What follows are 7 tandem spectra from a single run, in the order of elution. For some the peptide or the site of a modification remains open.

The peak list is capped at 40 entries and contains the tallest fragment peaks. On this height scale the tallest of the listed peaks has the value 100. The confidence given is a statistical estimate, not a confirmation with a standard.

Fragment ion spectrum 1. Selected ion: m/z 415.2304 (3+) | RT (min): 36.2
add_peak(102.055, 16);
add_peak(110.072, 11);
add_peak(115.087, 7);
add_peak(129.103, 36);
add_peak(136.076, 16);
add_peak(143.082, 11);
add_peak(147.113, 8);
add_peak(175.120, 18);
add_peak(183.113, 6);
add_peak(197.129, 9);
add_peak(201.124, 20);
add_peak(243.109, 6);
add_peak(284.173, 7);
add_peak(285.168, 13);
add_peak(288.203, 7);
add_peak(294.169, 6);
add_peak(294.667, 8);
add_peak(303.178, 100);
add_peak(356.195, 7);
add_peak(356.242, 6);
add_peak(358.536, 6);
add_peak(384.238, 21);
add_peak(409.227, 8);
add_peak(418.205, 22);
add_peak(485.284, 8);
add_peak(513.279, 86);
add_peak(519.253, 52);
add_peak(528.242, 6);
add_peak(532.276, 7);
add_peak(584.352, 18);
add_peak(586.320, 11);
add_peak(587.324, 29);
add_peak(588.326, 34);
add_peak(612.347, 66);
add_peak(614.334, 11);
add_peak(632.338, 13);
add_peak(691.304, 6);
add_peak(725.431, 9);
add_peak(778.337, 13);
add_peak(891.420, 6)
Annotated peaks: y1 175.120; y2 303.178; y3 418.205; y4 519.253; y5 632.338; b2 285.168; b3 384.238; b4 513.279; b5 612.347; b6 725.431; a3 356.242; a4 485.284; a5 584.352; parent-H2O^3+ 409.227; imm. E 102.055
Plausible peptides: {"RQVEVLTN[Deamidated]QR": "98%"}

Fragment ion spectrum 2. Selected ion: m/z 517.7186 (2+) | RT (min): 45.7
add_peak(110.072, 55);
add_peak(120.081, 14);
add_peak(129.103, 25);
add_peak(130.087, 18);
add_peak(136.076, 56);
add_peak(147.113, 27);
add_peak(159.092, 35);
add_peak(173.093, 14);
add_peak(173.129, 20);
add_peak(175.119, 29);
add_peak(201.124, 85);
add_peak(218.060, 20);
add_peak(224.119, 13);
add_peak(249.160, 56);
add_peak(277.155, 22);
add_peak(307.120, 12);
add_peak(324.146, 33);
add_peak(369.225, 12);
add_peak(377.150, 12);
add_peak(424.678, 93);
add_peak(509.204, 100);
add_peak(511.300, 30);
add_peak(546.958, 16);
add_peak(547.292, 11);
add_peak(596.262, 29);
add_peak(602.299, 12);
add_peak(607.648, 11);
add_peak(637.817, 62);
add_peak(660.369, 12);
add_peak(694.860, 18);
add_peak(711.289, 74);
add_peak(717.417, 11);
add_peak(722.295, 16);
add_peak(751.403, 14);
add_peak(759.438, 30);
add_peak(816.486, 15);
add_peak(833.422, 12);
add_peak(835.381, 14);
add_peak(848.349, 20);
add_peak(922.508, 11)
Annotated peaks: y1 175.119; y4 596.262; y5 711.289; y6 848.349; y6^2+ 424.678; b2 324.146; parent-NH3^2+ 509.204; imm. H 110.072; imm. F 120.081; imm. W 159.092
Plausible peptides: {"WHDNC[Carbamidomethyl]FR": "95%"}

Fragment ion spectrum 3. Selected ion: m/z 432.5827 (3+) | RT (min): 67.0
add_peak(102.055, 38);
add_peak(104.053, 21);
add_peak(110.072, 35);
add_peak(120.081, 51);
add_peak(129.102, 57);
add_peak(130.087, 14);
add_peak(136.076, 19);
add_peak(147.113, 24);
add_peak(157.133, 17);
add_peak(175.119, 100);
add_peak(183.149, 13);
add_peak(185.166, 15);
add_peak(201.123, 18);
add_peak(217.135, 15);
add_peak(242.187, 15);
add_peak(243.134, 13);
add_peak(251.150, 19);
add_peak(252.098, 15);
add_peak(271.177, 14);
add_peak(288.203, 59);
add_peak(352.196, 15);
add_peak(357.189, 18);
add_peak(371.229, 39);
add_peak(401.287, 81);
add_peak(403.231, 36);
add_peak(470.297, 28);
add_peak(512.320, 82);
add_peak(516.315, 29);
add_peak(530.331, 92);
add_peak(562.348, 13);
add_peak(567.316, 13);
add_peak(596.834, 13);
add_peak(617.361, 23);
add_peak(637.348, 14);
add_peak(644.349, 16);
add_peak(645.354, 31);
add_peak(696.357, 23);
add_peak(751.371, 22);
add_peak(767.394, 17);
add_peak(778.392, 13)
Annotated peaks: y1 175.119; y2 288.203; y3 401.287; y4 512.320; b2 242.187; b3 371.229; b4 470.297; y2-NH3 271.177; b5-NH3 567.316; b6-NH3 696.357; b7-NH3 767.394; internal LE 243.134; imm. E 102.055
Plausible peptides: {"KLEVNEAE[Dehydrated]LLR": "65%", "KLEVNE[Dehydrated]AELLR": "20%", "anything else": "15%"}
The site of the modification is ambiguous.

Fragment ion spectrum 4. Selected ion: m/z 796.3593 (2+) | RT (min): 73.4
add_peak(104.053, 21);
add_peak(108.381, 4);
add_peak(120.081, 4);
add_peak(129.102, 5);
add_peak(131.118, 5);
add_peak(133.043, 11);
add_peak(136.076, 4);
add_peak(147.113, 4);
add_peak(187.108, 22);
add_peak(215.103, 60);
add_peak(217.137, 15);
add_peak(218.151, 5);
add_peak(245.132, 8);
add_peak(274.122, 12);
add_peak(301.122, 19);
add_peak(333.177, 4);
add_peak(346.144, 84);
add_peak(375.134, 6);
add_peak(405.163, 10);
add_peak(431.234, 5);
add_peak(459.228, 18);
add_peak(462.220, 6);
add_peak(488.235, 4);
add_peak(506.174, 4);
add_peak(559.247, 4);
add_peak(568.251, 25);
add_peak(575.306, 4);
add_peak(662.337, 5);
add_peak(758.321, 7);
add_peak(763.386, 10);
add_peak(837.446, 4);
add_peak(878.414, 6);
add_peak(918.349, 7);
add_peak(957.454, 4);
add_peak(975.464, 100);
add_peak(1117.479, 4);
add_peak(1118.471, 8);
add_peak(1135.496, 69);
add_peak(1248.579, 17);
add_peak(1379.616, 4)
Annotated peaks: nothing assigned
Plausible peptides: no reliable match

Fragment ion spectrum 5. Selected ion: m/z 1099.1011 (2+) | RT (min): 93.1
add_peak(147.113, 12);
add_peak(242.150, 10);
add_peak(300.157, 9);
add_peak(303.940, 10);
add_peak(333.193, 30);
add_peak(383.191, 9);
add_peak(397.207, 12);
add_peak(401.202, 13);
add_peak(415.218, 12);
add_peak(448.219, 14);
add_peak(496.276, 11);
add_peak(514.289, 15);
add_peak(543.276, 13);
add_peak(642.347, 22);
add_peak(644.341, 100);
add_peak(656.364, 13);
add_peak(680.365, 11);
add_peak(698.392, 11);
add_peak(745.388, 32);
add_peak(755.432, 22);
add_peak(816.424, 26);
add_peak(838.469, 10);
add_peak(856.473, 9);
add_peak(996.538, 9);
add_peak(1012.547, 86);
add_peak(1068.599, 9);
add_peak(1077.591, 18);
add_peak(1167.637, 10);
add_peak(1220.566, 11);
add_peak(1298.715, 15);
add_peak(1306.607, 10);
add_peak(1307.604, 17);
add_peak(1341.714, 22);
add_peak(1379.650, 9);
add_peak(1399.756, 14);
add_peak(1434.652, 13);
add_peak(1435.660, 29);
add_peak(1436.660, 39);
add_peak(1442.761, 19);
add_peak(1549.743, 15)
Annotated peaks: y1 147.113; y2 333.193; y3 448.219; y5 644.341; y6 745.388; y7 816.424; y9 1012.547; y12 1341.714; y13 1442.761; b4 401.202; b5 514.289; b6 642.347; b7 755.432; b8 856.473; b4-H2O 383.191; b5-H2O 496.276; b8-H2O 838.469; b10-H2O 996.538; b11-H2O 1167.637; internal LQ 242.150; internal VDSL 415.218
Plausible peptides: {"VVDSLQLTGTK[Carbamyl]PVATPVDWK": "90%"}

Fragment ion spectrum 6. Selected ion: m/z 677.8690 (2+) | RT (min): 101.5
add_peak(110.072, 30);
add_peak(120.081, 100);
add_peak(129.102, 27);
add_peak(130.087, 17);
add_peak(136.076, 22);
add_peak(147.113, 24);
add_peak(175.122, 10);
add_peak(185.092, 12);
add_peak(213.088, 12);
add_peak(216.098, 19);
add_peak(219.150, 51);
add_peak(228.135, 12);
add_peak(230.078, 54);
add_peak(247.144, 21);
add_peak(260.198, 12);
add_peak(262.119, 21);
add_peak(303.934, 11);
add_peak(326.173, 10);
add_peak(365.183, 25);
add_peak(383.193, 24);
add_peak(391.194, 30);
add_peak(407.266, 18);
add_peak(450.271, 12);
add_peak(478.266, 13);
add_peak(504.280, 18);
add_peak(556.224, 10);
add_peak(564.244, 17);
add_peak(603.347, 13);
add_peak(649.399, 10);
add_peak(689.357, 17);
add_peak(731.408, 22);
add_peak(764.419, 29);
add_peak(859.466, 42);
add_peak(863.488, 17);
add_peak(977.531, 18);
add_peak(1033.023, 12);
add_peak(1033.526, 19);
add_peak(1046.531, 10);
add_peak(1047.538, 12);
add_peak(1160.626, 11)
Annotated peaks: y1 175.122; y3 391.194; y4 504.280; y5 603.347; y6 731.408; y7 859.466; b4 383.193; b4-H2O 365.183; b5-H2O 478.266
Plausible peptides: {"ELGT[Dehydrated]IQQVISER": "50%", "E[Dehydrated]LGTIQQVISER": "35%", "anything else": "15%"}
The site of the modification is ambiguous.

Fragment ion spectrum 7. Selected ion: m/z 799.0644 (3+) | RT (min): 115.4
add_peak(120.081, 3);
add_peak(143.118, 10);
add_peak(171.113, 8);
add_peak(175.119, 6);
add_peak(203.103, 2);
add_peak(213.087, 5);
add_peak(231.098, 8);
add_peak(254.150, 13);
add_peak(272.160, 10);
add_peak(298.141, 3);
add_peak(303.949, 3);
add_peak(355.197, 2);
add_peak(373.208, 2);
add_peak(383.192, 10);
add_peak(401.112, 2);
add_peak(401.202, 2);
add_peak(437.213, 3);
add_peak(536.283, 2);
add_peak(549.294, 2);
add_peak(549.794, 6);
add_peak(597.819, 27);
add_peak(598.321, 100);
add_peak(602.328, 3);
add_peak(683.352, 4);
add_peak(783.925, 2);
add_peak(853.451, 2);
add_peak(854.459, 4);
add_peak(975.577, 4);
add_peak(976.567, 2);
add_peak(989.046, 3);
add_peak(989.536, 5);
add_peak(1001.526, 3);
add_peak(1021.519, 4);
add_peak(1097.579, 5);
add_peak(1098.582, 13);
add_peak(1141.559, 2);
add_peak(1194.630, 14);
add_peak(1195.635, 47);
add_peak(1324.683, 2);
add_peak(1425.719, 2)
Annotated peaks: y1 175.119; y8 975.577; y13^2+ 783.925; y17^2+ 989.046; b4-H2O 401.112; imm. F 120.081
Plausible peptides: {"C[Pyro-carbamidomethyl]TSSPAEIAMFLEPLDLPHKR": "35%", "anything else": "65%"}

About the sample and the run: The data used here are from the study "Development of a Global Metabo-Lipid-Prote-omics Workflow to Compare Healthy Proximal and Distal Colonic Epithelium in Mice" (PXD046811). Source species: Mus musculus. Conditions of this sample: genotype: wild type; health: healthy. enzyme=trypsin. Fragmentation was carried out by HCD, with Q Exactive HF-X as the instrument.